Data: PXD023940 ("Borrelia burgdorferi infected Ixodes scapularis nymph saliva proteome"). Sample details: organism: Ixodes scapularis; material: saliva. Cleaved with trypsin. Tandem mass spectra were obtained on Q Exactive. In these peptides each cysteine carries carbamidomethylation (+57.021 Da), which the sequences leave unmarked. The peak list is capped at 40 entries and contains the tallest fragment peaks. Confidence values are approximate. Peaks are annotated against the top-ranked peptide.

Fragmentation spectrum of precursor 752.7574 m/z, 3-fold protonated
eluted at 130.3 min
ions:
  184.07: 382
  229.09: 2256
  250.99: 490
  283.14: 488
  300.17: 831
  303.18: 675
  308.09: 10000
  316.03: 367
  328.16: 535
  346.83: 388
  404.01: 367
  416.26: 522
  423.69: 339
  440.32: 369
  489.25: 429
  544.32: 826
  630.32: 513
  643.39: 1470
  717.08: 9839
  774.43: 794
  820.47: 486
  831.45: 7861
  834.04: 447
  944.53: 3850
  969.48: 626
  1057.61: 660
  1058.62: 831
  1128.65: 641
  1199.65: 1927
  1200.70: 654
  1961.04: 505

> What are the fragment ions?
303.18: y3 +GAR; 416.26: y4 +L; 544.32: y5 +Q; 643.39: y6 +V; 774.43: y7 +M; 831.45: y8 +G; 944.53: y9 +L; 1057.61: y10 +I; 1128.65: y11 +A; 229.09: b3 +GGN; 328.16: b4 +V; 1199.65: b13; 300.17: a4; 1058.62: y10 iso1

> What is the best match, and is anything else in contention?
GGNVFLSPVSVAAILGMVQLGAR
Conf.: confident, 99%

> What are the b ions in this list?
b3, b4 and b13.

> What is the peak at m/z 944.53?
The ion at m/z 944.53 is y9, corresponding to the last 9 residues (LGMVQLGAR), charge 1+.

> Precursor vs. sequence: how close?
Taking 752.7559 as the calculated m/z, the error equals +1.9 ppm.